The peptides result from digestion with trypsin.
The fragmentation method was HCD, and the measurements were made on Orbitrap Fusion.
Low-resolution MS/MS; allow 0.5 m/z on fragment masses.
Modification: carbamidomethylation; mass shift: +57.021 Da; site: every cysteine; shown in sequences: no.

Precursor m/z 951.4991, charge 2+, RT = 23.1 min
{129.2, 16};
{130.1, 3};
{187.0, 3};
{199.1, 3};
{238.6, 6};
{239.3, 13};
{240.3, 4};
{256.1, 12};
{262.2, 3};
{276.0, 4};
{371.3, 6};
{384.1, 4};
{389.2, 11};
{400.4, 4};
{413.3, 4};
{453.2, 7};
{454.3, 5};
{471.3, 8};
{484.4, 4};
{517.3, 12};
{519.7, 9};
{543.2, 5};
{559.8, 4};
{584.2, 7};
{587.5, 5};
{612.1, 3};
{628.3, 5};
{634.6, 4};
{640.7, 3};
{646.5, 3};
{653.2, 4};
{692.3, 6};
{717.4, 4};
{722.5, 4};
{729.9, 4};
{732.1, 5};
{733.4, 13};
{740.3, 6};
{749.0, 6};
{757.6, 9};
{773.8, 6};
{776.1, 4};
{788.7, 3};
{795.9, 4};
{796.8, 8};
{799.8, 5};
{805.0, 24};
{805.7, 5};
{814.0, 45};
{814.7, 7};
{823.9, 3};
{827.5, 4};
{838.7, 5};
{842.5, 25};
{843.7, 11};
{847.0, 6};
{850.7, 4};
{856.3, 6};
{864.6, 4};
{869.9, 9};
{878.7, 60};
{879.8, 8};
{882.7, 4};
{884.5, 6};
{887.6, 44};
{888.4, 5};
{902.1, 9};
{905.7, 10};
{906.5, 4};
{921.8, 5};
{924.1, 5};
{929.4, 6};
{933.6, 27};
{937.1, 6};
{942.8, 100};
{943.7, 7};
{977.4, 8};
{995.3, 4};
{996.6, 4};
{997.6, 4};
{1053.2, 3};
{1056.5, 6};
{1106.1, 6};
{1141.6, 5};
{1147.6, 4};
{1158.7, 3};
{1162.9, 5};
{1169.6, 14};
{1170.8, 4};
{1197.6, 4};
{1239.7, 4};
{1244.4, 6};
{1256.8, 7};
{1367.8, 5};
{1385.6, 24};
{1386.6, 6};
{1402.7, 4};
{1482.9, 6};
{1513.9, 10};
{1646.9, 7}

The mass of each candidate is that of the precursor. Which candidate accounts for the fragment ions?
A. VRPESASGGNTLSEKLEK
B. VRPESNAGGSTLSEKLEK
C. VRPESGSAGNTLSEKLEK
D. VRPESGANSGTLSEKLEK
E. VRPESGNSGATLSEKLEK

Option E. For the b and y ions, the match counts are 20 for A, 18 for B, 19 for C, 18 for D and 22 for E.

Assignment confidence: 0.99
Matched peaks:
276.0: y2
389.2: y3
517.3: y4
733.4: y6
1646.9: y16
902.1: y17^2
256.1: b2
740.3: b7
827.5: b8
884.5: b9
1056.5: b11
1169.6: b12
1256.8: b13
1385.6: b14
1513.9: b15
757.6: b15^2
814.0: b16^2
878.7: b17^2
129.2: y1-18
371.3: y3-18
1402.7: y14-18
239.3: b2-17
722.5: b7-18
519.7: b11-18^2
1239.7: b13-17
1367.8: b14-18
805.0: b16-18^2
1141.6: a12
942.8: prec-18^2
1386.6: b14 M+1